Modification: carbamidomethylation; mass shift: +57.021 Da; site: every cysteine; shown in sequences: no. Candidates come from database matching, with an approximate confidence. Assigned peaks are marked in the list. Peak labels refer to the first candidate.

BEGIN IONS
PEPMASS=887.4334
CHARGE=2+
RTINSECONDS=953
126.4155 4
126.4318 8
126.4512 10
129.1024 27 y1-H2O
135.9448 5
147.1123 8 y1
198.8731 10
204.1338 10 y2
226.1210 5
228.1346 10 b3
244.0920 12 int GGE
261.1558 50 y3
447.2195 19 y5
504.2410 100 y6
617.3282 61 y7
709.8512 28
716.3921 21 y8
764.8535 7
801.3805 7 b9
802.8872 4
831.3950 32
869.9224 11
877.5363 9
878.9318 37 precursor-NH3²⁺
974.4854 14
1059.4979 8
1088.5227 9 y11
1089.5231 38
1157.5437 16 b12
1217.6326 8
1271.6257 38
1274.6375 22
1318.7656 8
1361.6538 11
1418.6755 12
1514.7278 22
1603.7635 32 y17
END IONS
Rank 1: LGGEGSGKDEQVLGGEGGK
Assignment confidence: very strong
PTMs: none
Formula: C72H120N22O30
Precursor error: -1.0 ppm
Explained intensity: 57%
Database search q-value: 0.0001
Protein's organism: Sordaria macrospora
Observed mass: 1772.852 Da
Residues whose order the peaks leave open: L1-G2, E4-K8, E10-Q11, G15-E16

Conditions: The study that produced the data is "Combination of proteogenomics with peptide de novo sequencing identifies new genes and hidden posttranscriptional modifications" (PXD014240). The sample originates from Sordaria macrospora. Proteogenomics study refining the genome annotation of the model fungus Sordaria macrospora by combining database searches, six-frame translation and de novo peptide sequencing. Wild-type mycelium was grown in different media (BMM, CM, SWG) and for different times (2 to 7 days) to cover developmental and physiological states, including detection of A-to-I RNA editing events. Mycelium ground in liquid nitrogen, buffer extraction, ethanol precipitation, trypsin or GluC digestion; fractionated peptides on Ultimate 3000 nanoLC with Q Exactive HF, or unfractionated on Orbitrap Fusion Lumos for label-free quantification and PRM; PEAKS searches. Sample conditions: strain: R19027 (wild type); genotype: wild type; genome: PRJNA391581; material: mycelium; time: 7 days; medium: BMM liquid medium; method: trypsin digestion, pH 8. Digest: trypsin.